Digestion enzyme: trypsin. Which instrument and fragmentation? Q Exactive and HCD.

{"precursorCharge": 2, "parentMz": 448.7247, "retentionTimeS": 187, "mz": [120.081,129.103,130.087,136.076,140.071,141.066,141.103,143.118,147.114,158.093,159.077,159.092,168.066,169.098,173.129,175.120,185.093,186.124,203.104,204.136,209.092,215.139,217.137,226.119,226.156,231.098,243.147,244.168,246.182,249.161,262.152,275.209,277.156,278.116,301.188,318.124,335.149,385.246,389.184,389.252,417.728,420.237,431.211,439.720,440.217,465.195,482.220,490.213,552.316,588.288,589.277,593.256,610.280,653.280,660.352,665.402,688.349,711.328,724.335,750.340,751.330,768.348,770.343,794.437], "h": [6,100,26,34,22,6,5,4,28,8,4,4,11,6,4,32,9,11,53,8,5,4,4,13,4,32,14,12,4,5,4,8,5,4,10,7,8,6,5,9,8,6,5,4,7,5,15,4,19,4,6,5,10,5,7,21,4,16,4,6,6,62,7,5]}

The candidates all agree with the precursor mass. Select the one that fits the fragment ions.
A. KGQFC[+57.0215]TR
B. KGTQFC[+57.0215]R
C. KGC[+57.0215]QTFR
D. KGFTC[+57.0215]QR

B fits best. The b and y ions that match come to 4 for A, 7 for B, 4 for C and 4 for D.

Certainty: very strong
Matched peaks:
- y1 +R, 175.120
- y2 +C[+57.0215], 335.149
- y3 +F, 482.220
- y4 +Q, 610.280
- y5 +T, 711.328
- y6 +G, 768.348
- b2 +KG, 186.124
- y1-NH3, 158.093
- y2-NH3, 318.124
- y3-NH3, 465.195
- y4-NH3, 593.256
- y6-H2O, 750.340
- y6-NH3, 751.330
- b2-NH3, 169.098
- precursor-H2O++, 439.720
- precursor-NH3++, 440.217
- imm(F), 120.081